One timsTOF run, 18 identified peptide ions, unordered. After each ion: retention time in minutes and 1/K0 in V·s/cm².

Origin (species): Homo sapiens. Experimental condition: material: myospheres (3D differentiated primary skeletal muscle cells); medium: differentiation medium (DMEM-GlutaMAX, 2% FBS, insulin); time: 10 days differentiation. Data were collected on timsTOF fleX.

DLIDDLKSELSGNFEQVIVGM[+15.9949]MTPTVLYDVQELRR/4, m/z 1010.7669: 42.1 min, 1/K0 1.173
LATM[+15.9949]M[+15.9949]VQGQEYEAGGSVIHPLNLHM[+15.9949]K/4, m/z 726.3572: 23.4 min, 1/K0 0.925
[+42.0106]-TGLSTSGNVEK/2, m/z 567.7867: 17.2 min, 1/K0 0.889
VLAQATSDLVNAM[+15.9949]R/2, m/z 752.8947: 22.6 min, 1/K0 0.982
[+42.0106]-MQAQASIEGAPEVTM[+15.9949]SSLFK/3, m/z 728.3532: 22.5 min, 1/K0 0.887
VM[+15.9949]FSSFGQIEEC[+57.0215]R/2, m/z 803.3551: 28.6 min, 1/K0 1.024
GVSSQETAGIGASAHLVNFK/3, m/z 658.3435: 25.2 min, 1/K0 0.921
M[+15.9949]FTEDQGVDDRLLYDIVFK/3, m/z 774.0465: 40.0 min, 1/K0 0.905
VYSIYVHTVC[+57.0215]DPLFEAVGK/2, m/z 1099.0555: 34.3 min, 1/K0 1.230
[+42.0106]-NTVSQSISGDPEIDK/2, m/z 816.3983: 25.0 min, 1/K0 1.044
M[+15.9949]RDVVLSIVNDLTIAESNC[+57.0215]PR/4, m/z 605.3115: 39.1 min, 1/K0 0.853
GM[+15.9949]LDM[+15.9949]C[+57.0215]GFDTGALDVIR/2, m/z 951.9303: 33.5 min, 1/K0 1.105
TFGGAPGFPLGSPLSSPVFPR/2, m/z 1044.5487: 40.1 min, 1/K0 1.186
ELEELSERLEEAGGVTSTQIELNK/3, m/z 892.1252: 32.9 min, 1/K0 1.121
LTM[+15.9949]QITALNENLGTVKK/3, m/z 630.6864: 23.5 min, 1/K0 0.908
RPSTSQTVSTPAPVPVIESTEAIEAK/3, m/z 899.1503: 28.7 min, 1/K0 0.982
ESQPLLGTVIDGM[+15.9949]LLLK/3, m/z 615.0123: 40.5 min, 1/K0 0.924
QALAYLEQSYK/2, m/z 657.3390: 25.5 min, 1/K0 0.944